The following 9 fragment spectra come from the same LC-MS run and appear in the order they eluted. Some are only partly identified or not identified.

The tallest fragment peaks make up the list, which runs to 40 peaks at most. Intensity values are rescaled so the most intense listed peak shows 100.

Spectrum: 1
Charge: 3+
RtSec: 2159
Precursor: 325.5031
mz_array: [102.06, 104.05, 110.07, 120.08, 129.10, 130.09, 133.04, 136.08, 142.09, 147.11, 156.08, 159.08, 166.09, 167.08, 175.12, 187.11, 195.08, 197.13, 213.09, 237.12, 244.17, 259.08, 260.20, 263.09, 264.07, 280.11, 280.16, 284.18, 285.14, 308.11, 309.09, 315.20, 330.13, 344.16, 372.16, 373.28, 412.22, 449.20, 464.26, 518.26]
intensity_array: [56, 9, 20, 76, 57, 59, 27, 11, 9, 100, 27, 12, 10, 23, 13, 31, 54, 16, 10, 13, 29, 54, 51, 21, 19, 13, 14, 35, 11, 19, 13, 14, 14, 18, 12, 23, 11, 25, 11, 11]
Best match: FK[+58.0055]DPNAPK (prob. 60%); or other (prob. 40%)
Fragment annotation: F immonium 120.08 | y1-H2O 129.10 | y1-NH3 130.09 | y1 147.11 | b2-NH3^2+ 159.08 | y2 244.17 | y3 315.20 | y4-NH3 412.22 | b3 449.20

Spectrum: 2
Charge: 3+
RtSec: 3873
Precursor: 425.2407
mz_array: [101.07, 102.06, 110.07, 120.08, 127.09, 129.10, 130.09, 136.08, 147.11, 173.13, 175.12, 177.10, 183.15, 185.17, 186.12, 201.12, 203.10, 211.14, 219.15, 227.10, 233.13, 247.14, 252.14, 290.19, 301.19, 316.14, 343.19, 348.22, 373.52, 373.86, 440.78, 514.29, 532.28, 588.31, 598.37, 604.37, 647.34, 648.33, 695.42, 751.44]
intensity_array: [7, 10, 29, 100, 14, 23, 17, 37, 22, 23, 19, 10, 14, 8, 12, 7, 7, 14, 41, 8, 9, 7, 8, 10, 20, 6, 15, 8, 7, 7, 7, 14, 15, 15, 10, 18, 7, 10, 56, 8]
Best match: FVM[+15.9949]K[+57.0215]PPQVVR (prob. 90%)
Modifications: oxidation on M3 and carbamidomethylation on K4
Formula: C58H96N16O14S
Precursor error: -0.8 ppm
Fragment annotation: Q immonium 101.07 | F immonium 120.08 | y1 175.12 | a2 219.15 | b2 247.14 | y6^2+ 348.22 | y7^2+ 440.78 | y8^2+ 514.29 | y5 598.37 | y6 695.42

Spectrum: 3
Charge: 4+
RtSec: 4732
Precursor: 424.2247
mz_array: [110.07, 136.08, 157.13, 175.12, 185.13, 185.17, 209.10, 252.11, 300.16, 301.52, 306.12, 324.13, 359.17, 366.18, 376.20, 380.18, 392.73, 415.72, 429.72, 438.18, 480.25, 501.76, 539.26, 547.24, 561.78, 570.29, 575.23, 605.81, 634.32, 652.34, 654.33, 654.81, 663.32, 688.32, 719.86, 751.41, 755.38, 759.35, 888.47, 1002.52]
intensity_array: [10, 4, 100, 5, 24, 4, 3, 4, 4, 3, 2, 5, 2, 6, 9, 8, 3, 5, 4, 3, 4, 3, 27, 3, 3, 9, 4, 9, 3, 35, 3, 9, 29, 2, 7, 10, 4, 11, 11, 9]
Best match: AIALDAHNHVLYSNR (prob. 99%)
Modifications: none
Formula: C74H116N24O22
Precursor error: +0.1 ppm
Source protein: Stress-induced-phosphoprotein 1 (STIP1, A0A8V0X7X7)
Location: 37-51
Fragment annotation: H immonium 110.07 | Y immonium 136.08 | a2 157.13 | y1 175.12 | b2 185.13 | int AH 209.10 | int HN 252.11 | int ALD 300.16 | int DAH 324.13 | y3-NH3 359.17 | y3 376.20 | int DAHN 438.18 | y12^3+ 480.25 | y8^2+ 501.76 | y4 539.26 | y9-NH3^2+ 561.78 | y9^2+ 570.29 | y10^2+ 605.81 | y5 652.34 | y11-NH3^2+ 654.81 | y11^2+ 663.32 | y12^2+ 719.86 | y6 751.41 | y13^2+ 755.38 | y7 888.47 | y8 1002.52

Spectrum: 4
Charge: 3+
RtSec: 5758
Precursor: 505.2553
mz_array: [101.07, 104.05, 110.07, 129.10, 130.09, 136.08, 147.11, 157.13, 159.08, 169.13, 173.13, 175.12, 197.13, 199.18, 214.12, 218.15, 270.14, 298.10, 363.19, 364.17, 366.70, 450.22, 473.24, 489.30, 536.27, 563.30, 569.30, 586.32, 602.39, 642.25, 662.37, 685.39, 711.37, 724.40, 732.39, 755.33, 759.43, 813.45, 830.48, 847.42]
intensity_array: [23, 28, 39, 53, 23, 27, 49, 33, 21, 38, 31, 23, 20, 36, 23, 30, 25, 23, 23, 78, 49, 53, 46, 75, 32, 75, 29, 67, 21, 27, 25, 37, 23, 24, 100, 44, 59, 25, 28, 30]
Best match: ALC[+57.0215]HC[+57.0215]LPVLSTDK (prob. 99%)
Modifications: carbamidomethylation on C3 and carbamidomethylation on C5
Formula: C64H108N18O20S2
Precursor error: +0.8 ppm
Fragment annotation: H immonium 110.07 | y1-H2O 129.10 | y1-NH3 130.09 | y1 147.11 | a2 157.13 | y3 363.19 | y4 450.22 | y5 563.30 | b5 642.25 | y6 662.37 | b6 755.33 | y7 759.43

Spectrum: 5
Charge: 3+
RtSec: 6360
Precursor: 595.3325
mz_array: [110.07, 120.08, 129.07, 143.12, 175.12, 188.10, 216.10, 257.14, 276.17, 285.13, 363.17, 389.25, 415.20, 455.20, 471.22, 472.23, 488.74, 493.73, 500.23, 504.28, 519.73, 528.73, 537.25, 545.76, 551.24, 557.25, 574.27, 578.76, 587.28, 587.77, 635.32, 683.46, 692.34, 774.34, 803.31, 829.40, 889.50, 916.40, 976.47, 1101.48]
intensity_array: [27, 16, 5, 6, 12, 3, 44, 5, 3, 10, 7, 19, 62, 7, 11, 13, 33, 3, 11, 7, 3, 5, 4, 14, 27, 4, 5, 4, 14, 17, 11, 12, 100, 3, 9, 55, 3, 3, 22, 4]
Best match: AVFQANQENVPILK[+57.0215]R (prob. 35%); or other (prob. 65%)
Fragment annotation: F immonium 120.08 | a2 143.12 | y1 175.12 | y5 683.46

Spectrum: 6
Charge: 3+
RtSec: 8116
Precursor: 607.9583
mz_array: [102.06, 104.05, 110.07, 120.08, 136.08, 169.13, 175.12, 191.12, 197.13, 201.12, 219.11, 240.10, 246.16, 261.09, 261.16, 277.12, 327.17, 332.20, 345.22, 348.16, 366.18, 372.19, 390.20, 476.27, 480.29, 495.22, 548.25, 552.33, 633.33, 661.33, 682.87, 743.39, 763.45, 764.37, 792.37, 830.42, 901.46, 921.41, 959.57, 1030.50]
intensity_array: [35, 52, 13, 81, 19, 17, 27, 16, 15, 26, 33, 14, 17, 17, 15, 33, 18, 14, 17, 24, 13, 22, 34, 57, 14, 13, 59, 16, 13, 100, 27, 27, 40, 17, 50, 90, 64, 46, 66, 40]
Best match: RFDEIMEASD[-18.0106]GIMVAR (prob. 85%); or other (prob. 15%)
Modifications: dehydration on D10
Formula: C77H124N22O25S2
Precursor error: -1.0 ppm
Fragment annotation: E immonium 102.06 | M immonium 104.05 | F immonium 120.08 | y1 175.12 | y2 246.16 | int ME 261.09 | y3 345.22 | y4 476.27 | b4 548.25 | a5 633.33 | b5 661.33 | y7 743.39 | a6 764.37 | b6 792.37 | y8 830.42 | y9 901.46 | b7 921.41 | y10 1030.50

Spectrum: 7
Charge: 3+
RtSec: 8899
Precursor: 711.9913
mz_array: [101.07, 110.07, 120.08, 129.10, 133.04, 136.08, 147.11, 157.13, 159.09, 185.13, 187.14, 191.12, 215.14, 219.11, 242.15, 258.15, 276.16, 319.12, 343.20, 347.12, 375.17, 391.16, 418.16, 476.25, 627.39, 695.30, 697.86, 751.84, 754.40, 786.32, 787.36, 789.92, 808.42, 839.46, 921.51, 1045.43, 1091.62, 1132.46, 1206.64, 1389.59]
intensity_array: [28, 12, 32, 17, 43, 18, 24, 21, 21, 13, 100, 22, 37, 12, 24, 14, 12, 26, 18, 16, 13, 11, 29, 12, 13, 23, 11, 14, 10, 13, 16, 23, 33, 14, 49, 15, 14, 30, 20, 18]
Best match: TLC[+57.0215]WAIGSISGAMHEEDEK (prob. 99%)
Modifications: carbamidomethylation on C3
Formula: C90H140N24O32S2
Precursor error: +0.6 ppm
Fragment annotation: H immonium 110.07 | y1-H2O 129.10 | C(cam) immonium 133.04 | y1 147.11 | int AI-CO 157.13 | W immonium 159.09 | int AI 185.13 | a2 187.14 | b2 215.14 | int AIG 242.15 | y2-H2O 258.15 | y2 276.16 | int C[+57.0215]W-CO 319.12 | int C[+57.0215]W 347.12 | b3 375.17 | int C[+57.0215]WA 418.16 | y13^2+ 695.30 | y14^2+ 751.84 | y6 786.32 | y15^2+ 787.36 | y9 1045.43 | y10 1132.46 | y13 1389.59

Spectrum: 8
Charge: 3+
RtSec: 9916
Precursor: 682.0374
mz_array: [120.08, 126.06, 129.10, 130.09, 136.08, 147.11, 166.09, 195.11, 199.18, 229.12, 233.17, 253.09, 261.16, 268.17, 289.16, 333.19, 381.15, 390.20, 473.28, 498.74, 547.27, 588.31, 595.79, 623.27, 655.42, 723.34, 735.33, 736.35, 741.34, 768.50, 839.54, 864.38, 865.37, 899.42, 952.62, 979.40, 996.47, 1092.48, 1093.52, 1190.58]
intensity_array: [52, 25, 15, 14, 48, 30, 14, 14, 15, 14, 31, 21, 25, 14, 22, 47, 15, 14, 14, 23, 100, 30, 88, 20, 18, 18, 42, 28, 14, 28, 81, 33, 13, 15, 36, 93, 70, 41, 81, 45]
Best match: VK[+57.0215]VLGTLALIDEGETDWK (prob. 70%); or other (prob. 30%)
Fragment annotation: y1-H2O 129.10 | y1-NH3 130.09 | y1 147.11 | b2-NH3 268.17 | y2 333.19 | b6 655.42 | y6 735.33 | b7 768.50 | b8 839.54 | y7 864.38 | b9 952.62 | y8 979.40 | y9 1092.48

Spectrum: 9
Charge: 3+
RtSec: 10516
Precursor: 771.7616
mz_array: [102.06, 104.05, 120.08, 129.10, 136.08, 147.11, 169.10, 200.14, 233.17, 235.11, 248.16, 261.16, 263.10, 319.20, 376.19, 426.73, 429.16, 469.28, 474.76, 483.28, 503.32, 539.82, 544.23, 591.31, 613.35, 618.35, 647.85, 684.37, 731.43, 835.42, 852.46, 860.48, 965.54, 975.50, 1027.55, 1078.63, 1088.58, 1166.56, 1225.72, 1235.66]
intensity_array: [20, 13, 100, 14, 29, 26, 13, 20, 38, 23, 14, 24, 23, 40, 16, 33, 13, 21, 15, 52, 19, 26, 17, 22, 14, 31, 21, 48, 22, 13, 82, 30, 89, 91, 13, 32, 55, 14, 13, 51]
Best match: LAK[+57.0215]ENAPAIIFIDEIDAIATK (prob. 60%); or LAKE[+57.0215]NAPAIIFIDEIDAIATK (prob. 5%); or other (prob. 35%)
The peaks do not settle the modification site.
Fragment annotation (top candidate): E immonium 102.06 | F immonium 120.08 | y1-H2O 129.10 | y1 147.11 | int AP 169.10 | int IF-CO 233.17 | y2 248.16 | int IF 261.16 | y3 319.20 | int FID 376.19 | b8^2+ 426.73 | b9-NH3^2+ 474.76 | b9^2+ 483.28 | y5 503.32 | b10^2+ 539.82 | b11^2+ 613.35 | y6 618.35 | b6 684.37 | y7 731.43 | b8 852.46 | y8 860.48 | b9 965.54 | y9 975.50 | b10 1078.63 | y10 1088.58 | y11 1235.66

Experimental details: Sample details: organism: Gallus gallus; fraction: high-pH fraction 7. The sample was digested using trypsin. Data were collected with HCD fragmentation on Q Exactive.